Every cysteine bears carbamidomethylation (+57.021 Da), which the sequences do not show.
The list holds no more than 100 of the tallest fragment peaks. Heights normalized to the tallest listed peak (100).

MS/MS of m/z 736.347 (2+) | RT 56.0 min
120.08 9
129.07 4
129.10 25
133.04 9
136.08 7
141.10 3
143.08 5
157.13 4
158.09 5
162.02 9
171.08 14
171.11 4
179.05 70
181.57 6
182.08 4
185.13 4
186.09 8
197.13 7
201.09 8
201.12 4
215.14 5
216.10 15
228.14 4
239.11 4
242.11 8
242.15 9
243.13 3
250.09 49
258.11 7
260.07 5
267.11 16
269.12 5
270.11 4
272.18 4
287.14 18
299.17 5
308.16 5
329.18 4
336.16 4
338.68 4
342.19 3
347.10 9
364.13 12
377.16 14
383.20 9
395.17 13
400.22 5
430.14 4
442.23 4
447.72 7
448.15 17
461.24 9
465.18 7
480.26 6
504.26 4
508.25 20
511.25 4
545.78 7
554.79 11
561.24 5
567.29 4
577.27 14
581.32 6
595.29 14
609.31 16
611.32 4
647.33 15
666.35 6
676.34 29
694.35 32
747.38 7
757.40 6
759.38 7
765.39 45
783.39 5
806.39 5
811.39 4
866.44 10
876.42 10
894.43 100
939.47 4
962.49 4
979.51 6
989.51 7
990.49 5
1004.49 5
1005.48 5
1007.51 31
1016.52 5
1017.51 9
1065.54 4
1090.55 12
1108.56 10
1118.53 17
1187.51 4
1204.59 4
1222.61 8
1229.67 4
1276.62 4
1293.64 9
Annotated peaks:
894.43 → b8
179.05 → y1
250.09 → y2
765.39 → b7
694.35 → b6
1007.51 → b9
676.34 → b6-H2O
508.25 → b4
287.14 → internal TNA
448.15 → y4-NH3
267.11 → b2
647.33 → b12++
216.10 → internal TN
595.29 → b5
377.16 → b3-H2O
577.27 → b5-H2O
395.17 → b3
364.13 → y3
1090.55 → b10-H2O
554.79 → b10++
866.44 → a8
1108.56 → b10
876.42 → b8-H2O
383.20 → b7++
347.10 → y3-NH3
1293.64 → b12
242.15 → internal QL
133.04 → imm(C(cam))
1222.61 → b11
201.09 → internal AE
186.09 → internal NA
989.51 → b9-H2O
465.18 → y4
258.11 → internal EQ
447.72 → b8++
197.13 → internal IT-H2O
545.78 → b10-H2O++
747.38 → b7-H2O
480.26 → a4
215.14 → internal IT
400.22 → internal ITNA
990.49 → b9-NH3
158.09 → internal NA-CO
269.12 → internal TNA-H2O
561.24 → y5-NH3
338.68 → b6-H2O++
1276.62 → b12-NH3
504.26 → b9++
329.18 → internal QLS
239.11 → a2
1204.59 → b11-H2O
171.11 → internal VA
201.12 → internal LS
567.29 → a5
243.13 → internal EI
Proposed peptide: HEQLSVAEITNAC
Assignment confidence: near certain
Mods: only the fixed ones; Matched intensity: 73%; Order taken from the database: H1-E2

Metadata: Sample organism: Homo sapiens. Sarkosyl-insoluble, pronase-treated TDP-43 filaments dissolved in HFIP, reduced, alkylated, chymotrypsin-digested, STAGE-tip fractionated; nanoLC C18 (HSS T3) on Orbitrap Eclipse, DDA HCD MS2. Peptides were generated by digestion with chymotrypsin. The instrument in this experiment was Orbitrap Eclipse; ions were fragmented by HCD.